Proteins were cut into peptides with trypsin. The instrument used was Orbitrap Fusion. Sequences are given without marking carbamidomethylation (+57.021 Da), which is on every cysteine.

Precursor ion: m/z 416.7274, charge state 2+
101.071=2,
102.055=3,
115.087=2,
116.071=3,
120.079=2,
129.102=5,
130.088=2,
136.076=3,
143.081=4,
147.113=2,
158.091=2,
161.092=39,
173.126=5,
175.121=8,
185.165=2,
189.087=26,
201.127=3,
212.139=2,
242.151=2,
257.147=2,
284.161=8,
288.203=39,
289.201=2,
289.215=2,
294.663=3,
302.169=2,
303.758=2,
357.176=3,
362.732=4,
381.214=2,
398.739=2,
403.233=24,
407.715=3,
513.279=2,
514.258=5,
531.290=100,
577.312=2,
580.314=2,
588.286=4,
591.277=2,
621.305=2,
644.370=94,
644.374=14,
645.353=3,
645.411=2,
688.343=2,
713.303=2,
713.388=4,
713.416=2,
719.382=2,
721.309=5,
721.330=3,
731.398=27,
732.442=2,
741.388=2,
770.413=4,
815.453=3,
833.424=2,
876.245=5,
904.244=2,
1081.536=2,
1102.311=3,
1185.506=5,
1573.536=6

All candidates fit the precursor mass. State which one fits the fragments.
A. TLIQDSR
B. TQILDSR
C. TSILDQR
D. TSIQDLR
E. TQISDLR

D - TSIQDLR. For the b and y ions, the match counts are 2 for A, 2 for B, 6 for C, 8 for D and 4 for E.

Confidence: almost certain, 99%
Fragment ions: Q immonium 101.071; y1-NH3 158.091; a2 161.092; y1 175.121; b2 189.087; internal IQ 242.151; y4-H2O^2+ 257.147; b3-H2O 284.161; y2 288.203; b3 302.169; internal IQD 357.176; y3 403.233; y4-H2O 513.279; y4-NH3 514.258; y4 531.290; y5 644.374; y6-H2O 713.388; y6 731.398